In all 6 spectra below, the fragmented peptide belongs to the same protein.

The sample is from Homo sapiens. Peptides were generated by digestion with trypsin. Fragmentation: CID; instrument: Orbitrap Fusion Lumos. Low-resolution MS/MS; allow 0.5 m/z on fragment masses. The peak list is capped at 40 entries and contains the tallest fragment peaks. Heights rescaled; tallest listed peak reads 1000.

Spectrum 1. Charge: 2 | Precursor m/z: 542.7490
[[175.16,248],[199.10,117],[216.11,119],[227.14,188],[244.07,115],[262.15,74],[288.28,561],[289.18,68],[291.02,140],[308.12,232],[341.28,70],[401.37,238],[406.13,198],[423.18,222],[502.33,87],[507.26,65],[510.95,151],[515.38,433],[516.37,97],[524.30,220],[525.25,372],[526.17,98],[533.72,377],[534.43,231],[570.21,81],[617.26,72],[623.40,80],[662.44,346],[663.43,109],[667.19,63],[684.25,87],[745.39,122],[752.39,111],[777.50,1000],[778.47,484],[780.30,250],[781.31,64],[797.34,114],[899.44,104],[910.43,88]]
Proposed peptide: C(+57.02)M(+15.99)DFNIIR
Probability: 99%
Fragment matches:
175.16	y1
288.28	y2
401.37	y3
515.38	y4
662.44	y5
777.50	y6
308.12	b2
423.18	b3
570.21	b4
684.25	b5
797.34	b6
910.43	b7
406.13	b3-NH3
667.19	b5-NH3
780.30	b6-NH3
533.72	p-H2O²⁺
516.37	y4 isotope
663.43	y5 isotope
778.47	y6 isotope
781.31	b6-NH3 isotope

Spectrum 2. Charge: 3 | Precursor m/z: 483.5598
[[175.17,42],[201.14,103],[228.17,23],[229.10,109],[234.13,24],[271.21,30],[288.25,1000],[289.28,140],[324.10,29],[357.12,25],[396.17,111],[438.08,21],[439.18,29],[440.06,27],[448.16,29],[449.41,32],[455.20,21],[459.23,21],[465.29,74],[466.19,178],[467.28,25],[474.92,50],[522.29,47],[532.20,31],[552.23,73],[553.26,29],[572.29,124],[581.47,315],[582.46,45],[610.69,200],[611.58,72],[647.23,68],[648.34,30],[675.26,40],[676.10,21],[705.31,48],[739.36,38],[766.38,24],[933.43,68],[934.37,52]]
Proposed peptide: VEGHELHDEDIR
Probability: 90%
Fragment matches:
175.17	y1
288.25	y2
532.20	y4
449.41	y7²⁺
610.69	y10²⁺
675.26	y11²⁺
229.10	b2
552.23	b5
459.23	b8²⁺
581.47	b10²⁺
271.21	y2-NH3
766.38	y6-H2O
572.29	b10-H2O²⁺
201.14	a2
553.26	b5 isotope

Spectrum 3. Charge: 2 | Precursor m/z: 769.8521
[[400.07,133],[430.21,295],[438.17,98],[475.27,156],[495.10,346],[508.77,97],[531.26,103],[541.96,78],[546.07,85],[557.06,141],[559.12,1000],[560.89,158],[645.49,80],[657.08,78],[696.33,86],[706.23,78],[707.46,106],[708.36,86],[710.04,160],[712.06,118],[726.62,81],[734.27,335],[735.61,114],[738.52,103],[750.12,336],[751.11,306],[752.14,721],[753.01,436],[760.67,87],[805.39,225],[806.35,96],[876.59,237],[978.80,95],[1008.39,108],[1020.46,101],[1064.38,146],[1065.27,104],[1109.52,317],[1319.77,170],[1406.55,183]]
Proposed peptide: VMPFSTAC(+57.02)NTPLSN
Probability: 99%
Fragment matches:
430.21	y4
531.26	y5
805.39	y7
876.59	y8
1064.38	y10
475.27	b4
734.27	b7
1008.39	b9
1109.52	b10
1319.77	b12
1406.55	b13
706.23	a7
645.49	y6 or b6-H2O
760.67	p-H2O²⁺
806.35	y7 isotope
1065.27	y10 isotope

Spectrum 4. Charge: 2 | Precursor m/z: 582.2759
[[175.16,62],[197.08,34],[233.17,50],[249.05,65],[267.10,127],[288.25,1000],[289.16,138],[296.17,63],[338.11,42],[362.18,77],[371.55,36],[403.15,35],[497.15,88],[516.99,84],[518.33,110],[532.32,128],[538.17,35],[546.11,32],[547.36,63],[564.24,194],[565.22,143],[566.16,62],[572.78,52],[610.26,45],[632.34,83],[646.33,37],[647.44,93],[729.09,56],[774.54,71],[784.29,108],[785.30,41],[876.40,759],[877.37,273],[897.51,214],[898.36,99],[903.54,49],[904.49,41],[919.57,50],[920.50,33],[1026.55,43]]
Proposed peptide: HELHDEDIR
Probability: 99%
Fragment matches:
175.16	y1
288.25	y2
403.15	y3
532.32	y4
647.44	y5
784.29	y6
897.51	y7
1026.55	y8
267.10	b2
632.34	b5
876.40	b7
249.05	b2-H2O
362.18	b3-H2O
785.30	y6 isotope
877.37	b7 isotope
898.36	y7 isotope

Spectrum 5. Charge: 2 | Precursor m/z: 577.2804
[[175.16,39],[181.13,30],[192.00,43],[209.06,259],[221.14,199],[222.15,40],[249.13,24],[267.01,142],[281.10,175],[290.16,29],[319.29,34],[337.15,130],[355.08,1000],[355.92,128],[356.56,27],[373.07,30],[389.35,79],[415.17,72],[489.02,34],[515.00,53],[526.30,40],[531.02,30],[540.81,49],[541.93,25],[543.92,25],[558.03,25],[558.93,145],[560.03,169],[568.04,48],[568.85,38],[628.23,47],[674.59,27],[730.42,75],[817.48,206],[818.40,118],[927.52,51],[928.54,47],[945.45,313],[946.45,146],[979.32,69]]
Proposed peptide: AHQSGFHVDR
Probability: 99%
Fragment matches:
175.16	y1
290.16	y2
389.35	y3
526.30	y4
730.42	y6
817.48	y7
945.45	y8
209.06	b2
337.15	b3
628.23	b6
979.32	b9
927.52	y8-H2O
319.29	b3-H2O
181.13	a2
818.40	y7 isotope
946.45	y8 isotope

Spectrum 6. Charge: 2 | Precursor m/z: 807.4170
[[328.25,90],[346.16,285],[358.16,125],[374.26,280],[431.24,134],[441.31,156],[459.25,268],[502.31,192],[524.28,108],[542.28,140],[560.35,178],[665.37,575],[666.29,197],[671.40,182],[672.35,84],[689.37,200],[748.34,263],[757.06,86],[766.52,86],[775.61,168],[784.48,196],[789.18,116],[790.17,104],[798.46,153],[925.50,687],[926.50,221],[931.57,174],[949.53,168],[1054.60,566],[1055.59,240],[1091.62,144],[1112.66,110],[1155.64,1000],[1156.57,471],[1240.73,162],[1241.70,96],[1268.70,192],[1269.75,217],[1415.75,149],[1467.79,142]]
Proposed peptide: TPFLTELM(+15.99)YQNLK
Probability: 99%
Fragment matches:
374.26	y3
502.31	y4
665.37	y5
925.50	y7
1054.60	y8
1155.64	y9
1268.70	y10
1415.75	y11
757.06	y12²⁺
346.16	b3
459.25	b4
560.35	b5
689.37	b6
949.53	b8
1112.66	b9
1240.73	b10
1467.79	b12
328.25	b3-H2O
441.31	b4-H2O
542.28	b5-H2O
671.40	b6-H2O
784.48	b7-H2O
931.57	b8-H2O
431.24	a4
798.46	p-H2O²⁺
666.29	y5 isotope
672.35	b6-H2O isotope
926.50	y7 isotope
1055.59	y8 isotope
1156.57	y9 isotope
1241.70	b10 isotope

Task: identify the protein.
Isoleucine--tRNA ligase, cytoplasmic (IARS1, P41252).

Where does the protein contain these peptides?
AHQSGFHVDR (72-81), VMPFSTACNTPLSN (178-191), CMDFNIIR (336-343), TPFLTELMYQNLK (773-785), VEGHELHDEDIR (935-946), HELHDEDIR (938-946).

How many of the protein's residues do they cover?
57 of 1262 residues; coverage 5%.